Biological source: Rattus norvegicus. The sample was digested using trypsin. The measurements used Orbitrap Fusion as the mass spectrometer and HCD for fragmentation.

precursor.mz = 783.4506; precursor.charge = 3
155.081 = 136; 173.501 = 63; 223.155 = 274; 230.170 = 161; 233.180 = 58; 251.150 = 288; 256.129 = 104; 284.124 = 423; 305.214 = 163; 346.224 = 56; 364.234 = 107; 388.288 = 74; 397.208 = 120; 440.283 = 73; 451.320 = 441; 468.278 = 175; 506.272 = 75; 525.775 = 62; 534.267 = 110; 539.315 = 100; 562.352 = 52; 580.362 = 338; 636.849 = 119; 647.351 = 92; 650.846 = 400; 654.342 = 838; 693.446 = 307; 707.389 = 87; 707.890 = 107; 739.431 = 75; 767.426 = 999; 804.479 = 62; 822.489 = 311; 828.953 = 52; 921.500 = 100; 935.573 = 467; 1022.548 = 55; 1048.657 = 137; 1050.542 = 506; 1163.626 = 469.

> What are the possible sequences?
[+304.2071]-YADLPGELHIIELEK[+304.2071], probability 99%

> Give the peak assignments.
155.081 (int PG), 223.155 (int LH-CO), 251.150 (int LH), 284.124 (int PGE), 305.214 (tag ion), 364.234 (int LHI), 397.208 (int ADLP), 440.283 (a1), 451.320 (y1), 468.278 (b1), 534.267 (int PGELH), 539.315 (b2), 562.352 (y2-H2O), 580.362 (y2), 647.351 (int PGELHI), 650.846 (b9^2), 654.342 (b3), 693.446 (y3), 707.389 (b10^2), 707.890 (b10^2 isotope), 739.431 (a4), 767.426 (b4), 804.479 (y4-H2O), 822.489 (y4), 921.500 (b6), 935.573 (y5), 1022.548 (a7), 1048.657 (y6), 1050.542 (b7), 1163.626 (b8)

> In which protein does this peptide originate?
InaD-like protein (Patj, F1MAD2), residues 1238 to 1252; number of other genes with the same peptide: 1.

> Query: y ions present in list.
y1, y2, y3, y4, y5 and y6.